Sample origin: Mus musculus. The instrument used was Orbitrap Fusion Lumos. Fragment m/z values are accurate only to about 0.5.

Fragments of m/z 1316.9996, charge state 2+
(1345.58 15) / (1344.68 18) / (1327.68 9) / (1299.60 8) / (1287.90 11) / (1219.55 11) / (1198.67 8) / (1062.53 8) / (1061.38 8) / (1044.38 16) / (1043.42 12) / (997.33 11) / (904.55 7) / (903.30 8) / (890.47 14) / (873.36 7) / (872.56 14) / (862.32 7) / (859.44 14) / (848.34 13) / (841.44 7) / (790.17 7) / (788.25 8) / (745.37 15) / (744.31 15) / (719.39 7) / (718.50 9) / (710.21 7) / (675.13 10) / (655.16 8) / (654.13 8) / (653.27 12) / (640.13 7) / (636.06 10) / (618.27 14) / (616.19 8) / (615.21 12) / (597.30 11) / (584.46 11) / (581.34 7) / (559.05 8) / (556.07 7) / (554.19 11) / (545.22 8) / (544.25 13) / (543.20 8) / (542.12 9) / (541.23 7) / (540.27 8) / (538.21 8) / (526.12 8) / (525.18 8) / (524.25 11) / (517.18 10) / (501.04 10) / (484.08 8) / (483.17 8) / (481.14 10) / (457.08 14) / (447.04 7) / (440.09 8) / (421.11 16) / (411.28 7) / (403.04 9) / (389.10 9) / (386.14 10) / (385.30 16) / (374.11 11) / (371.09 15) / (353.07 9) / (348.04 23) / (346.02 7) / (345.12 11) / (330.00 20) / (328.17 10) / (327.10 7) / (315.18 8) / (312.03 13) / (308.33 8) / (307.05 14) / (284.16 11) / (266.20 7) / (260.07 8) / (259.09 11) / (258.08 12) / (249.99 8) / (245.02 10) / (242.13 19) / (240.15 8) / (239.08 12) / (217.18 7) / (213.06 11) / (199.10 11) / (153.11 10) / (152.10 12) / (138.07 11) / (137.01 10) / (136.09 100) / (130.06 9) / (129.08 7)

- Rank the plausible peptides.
  DGSEQTDEEAEGPFS(+79.97)DDEMVTHK
Match confidence: 95%
Could also be: nothing close

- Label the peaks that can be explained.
  284.16: y2, 385.30: y3, 615.21: y5, 744.31: y6, 859.44: y7, 389.10: b4, 517.18: b5, 618.27: b6, 862.32: b8, 1062.53: b10, 129.08: y1-H2O, 266.20: y2-H2O, 841.44: y7-H2O, 1043.42: y9-H3PO4, 1344.68: y12-H3PO4, 242.13: b3-H2O, 371.09: b4-H2O, 1044.38: b10-H2O